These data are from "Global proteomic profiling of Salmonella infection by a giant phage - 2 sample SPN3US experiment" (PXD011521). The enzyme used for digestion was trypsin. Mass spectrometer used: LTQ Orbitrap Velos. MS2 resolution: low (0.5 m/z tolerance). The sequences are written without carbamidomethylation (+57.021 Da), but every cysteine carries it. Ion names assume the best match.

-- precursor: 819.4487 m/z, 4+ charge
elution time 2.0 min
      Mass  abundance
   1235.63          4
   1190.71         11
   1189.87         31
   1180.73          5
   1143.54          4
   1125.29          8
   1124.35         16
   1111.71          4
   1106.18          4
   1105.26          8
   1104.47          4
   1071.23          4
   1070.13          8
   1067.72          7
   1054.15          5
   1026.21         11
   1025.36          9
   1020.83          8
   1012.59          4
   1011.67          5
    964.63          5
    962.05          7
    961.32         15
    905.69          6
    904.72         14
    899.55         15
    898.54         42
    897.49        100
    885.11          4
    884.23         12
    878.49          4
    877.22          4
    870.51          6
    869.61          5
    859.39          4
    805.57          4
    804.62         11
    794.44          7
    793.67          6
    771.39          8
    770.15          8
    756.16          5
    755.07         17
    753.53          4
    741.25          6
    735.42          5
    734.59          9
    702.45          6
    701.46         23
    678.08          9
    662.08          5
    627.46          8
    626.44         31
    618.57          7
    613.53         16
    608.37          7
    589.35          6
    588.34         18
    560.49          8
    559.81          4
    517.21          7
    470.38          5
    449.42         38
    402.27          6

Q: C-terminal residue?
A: R = arginine.

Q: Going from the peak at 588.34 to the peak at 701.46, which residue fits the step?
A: Observed 113.12, residue mass 113.08, matched to leucine or isoleucine (L/I).

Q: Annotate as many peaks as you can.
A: y_4 (402.27), y_5 +D (517.21), y_6 +A (588.34), y_7 +I (701.46), y_9 +PV (897.49), y_9++ (449.42), y_11 +GI (1067.72), y_13++ +GT (613.53), y_14++ +E (678.08), y_15++ +L (734.59), y_18++ +VEA (884.23), y_21++ +SDA (1020.83), y_22++ +V (1070.13), b_5 (470.38), b_7 +GV (626.44), b_10 +PQI (964.63), b_13 +TAV (1235.63), b_16++ +SDA (755.07), b_17++ +V (804.62), b_19++ +EA (904.72), b_20++ +L (961.32), b_21++ +E (1025.36), b_22++ +G (1054.15), b_25++ +TGI (1189.87), b_7-H2O (608.37), b_24-H2O++ (1124.35), y_6 isotope (589.35), b_7 isotope (627.46), y_7 isotope (702.45), y_9 isotope (898.54)

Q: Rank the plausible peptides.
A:
1. IVTGVGVPQITAVSDAVEALEGTGIPVIADGGIR 0.99

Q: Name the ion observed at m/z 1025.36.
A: Assignment for m/z 1025.36: b_21++, i.e. the first 21 residues (IVTGVGVPQITAVSDAVEALE), charge 2+.

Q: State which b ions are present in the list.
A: b5, b7, b10, b13, b16, b17, b19, b20, b21, b22 and b25.

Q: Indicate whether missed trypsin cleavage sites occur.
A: Missed sites: 0.

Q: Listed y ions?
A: y4, y5, y6, y7, y9, y11, y13, y14, y15, y18, y21 and y22.